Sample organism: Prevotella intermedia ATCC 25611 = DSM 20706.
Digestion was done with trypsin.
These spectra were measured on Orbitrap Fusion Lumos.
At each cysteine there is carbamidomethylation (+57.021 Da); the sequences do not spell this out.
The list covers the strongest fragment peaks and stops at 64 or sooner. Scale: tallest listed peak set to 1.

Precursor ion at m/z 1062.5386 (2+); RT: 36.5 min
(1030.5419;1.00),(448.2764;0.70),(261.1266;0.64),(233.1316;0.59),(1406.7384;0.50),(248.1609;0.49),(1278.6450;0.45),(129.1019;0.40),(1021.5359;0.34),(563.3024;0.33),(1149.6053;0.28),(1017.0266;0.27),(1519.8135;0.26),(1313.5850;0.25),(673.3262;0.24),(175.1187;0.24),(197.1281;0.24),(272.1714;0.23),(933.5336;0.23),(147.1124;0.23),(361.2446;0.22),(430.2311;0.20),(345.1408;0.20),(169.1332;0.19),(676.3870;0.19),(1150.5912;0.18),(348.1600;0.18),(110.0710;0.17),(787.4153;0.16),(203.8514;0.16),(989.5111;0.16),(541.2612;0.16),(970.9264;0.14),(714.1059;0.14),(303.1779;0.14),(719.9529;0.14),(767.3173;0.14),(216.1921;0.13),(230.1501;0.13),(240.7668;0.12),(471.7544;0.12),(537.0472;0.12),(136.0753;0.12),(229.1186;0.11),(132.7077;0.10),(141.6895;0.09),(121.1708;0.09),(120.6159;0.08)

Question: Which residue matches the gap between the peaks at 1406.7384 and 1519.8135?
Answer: Here the gap is 113.0751, a match for leucine or isoleucine (L/I) with its residue mass of 113.0841.

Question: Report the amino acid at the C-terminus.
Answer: Lysine, symbol K.

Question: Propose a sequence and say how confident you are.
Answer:
1. M(ox)LSEQLKESEKEIDSLTK, probability 0.99

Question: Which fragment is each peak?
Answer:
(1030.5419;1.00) prec-CH4SO(2+),(448.2764;0.70) y4,(261.1266;0.64) b2,(233.1316;0.59) a2,(1406.7384;0.50) y12,(248.1609;0.49) y2,(1278.6450;0.45) y11,(129.1019;0.40) y1-H2O,(1021.5359;0.34) none,(563.3024;0.33) y5,(1149.6053;0.28) y10,(1017.0266;0.27) none,(1519.8135;0.26) y13,(1313.5850;0.25) none,(673.3262;0.24) none,(175.1187;0.24) none,(197.1281;0.24) b2-CH4SO,(272.1714;0.23) none,(933.5336;0.23) y8,(147.1124;0.23) y1,(361.2446;0.22) y3,(430.2311;0.20) none,(345.1408;0.20) int. SEQ,(169.1332;0.19) none,(676.3870;0.19) y6,(1150.5912;0.18) none,(348.1600;0.18) b3,(110.0710;0.17) none,(787.4153;0.16) y7-H2O,(203.8514;0.16) none,(989.5111;0.16) none,(541.2612;0.16) b5-CH4SO,(970.9264;0.14) none,(714.1059;0.14) none,(303.1779;0.14) none,(719.9529;0.14) none,(767.3173;0.14) none,(216.1921;0.13) none,(230.1501;0.13) y2-H2O,(240.7668;0.12) none,(471.7544;0.12) none,(537.0472;0.12) none,(136.0753;0.12) none,(229.1186;0.11) int. ID,(132.7077;0.10) none,(141.6895;0.09) none,(121.1708;0.09) none,(120.6159;0.08) none

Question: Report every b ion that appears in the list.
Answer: b2 and b3.

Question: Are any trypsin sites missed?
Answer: missed=2; after K7 and K11.